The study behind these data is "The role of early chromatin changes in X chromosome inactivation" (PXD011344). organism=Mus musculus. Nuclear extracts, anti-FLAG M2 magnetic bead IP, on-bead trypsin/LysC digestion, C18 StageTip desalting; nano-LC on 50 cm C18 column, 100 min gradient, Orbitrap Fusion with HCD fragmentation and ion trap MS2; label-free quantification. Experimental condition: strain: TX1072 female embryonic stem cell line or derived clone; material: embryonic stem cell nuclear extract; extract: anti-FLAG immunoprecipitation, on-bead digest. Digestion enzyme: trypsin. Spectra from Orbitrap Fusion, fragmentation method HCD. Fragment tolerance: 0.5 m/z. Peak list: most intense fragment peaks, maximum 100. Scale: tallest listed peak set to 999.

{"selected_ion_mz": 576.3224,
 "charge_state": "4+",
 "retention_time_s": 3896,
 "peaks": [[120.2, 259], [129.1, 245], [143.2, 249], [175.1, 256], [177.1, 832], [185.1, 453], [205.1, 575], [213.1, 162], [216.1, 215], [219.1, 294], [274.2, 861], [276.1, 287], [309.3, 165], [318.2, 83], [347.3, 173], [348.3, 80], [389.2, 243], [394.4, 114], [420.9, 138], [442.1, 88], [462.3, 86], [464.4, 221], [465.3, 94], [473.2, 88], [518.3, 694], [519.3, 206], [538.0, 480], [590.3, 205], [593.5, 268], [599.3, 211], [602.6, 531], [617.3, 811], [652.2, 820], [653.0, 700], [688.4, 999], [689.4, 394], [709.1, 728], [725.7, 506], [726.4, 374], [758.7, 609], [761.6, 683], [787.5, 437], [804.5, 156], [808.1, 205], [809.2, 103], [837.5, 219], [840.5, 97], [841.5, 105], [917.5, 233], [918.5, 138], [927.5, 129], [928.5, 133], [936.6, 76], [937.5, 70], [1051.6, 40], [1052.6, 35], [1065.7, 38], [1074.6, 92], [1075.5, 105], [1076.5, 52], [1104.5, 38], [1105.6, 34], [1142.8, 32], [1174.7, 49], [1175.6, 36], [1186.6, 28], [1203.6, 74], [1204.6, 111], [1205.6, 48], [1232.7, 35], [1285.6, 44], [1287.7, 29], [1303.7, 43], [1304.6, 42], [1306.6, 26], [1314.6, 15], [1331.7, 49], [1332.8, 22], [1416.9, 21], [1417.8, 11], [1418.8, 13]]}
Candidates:
  IAKESQFLKEELVVAVEDVR, probability 0.99
Modified residues: none | Elemental formula: C103H172N26O33 | Calculated mass: 2301.2580 Da | Mass error: +1.1 ppm | Explained intensity: 50% | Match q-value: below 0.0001 | Taxon: Mus musculus | Measured neutral mass: 2301.260 Da
Peaks accounted for: F immonium 120.2 | y1 175.1 | b2 185.1 | y2 274.2 | y5++ 309.3 | y3 389.2 | y7++ 394.4 | b4 442.1 | b12+++ 473.2 | y4 518.3 | y4 13C 519.3 | y5-H2O 599.3 | y5 617.3 | b11++ 652.2 | y6 688.4 | y6 13C 689.4 | b12++ 709.1 | b13++ 758.7 | y7 787.5 | b7 804.5 | b14++ 808.1 | b8 917.5 | b8 13C 918.5 | b10 1174.7 | b10 13C 1175.6 | b11-H2O 1285.6 | b11 1303.7 | b11 13C 1304.6 | b12 1416.9 | b12 13C 1417.8